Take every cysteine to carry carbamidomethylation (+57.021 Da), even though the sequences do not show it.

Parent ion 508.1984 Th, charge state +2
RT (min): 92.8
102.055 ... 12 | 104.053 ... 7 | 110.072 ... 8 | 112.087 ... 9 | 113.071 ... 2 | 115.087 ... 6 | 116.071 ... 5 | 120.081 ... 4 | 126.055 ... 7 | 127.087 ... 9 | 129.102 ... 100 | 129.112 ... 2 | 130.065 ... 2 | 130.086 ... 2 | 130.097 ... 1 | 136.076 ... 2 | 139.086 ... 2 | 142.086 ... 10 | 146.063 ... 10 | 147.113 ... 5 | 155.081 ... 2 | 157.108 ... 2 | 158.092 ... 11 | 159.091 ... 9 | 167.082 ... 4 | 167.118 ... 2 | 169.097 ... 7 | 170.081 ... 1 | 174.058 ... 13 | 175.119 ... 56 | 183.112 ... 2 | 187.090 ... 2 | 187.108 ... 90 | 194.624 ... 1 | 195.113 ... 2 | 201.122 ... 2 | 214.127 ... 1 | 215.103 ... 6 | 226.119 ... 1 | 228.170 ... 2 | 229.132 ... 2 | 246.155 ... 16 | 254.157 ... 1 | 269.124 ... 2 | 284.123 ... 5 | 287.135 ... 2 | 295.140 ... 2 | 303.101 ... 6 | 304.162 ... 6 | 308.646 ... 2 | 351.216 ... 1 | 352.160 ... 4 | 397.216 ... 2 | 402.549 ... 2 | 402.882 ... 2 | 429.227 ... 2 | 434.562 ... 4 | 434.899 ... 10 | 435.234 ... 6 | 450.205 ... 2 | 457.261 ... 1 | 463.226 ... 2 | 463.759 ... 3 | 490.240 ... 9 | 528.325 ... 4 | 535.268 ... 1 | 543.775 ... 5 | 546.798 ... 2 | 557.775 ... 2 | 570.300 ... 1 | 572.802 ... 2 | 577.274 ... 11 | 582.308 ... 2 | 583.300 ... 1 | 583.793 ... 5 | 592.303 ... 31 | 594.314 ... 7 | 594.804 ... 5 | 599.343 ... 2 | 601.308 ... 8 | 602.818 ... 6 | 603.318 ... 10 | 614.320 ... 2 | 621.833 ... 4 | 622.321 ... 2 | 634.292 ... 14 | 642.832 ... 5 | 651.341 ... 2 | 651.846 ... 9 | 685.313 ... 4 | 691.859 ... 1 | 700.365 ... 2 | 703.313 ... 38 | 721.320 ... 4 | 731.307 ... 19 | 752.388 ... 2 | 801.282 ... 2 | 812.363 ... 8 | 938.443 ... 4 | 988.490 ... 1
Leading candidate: DVS(ph)GSWER - 99%
Modifications: phosphorylation on S3; Formula: C39H59N12O18P; Precursor mass error: +1.4 ppm; Cleavages seen: 6 of 7; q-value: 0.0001; Protein match: Reticulophagy regulator 3 (RETREG3, Q86VR2); Protein's organism: Homo sapiens; Precursor neutral mass: 1014.382 Da; Order not fixed by the main ion series: D1-V2
Peaks accounted for:
187.11: a2+
175.12: y1+
703.31: y6-H3PO4+
634.29: y5+
102.06: E immonium
577.27: y4+
158.09: y1-NH3+
159.09: W immonium
490.24: y3+
112.09: R-NH3 immonium
304.16: y2+
215.10: b2+
284.12: b3-H3PO4+
352.16: y6-H3PO4++
129.11: R immonium
157.11: y1-H2O+
308.65: y5-H2O++
287.14: y2-NH3+
801.28: y6+

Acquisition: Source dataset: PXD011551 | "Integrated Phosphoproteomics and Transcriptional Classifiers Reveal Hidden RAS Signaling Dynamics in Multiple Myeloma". The biological source of the sample is Homo sapiens. The sample: health: multiple myeloma; strain: AMO-1; extract: phosphopeptide enrichment (Fe3+-IMAC). Enzymatic digestion was performed using trypsin. Spectra were acquired by HCD fragmentation; the instrument was Q Exactive Plus.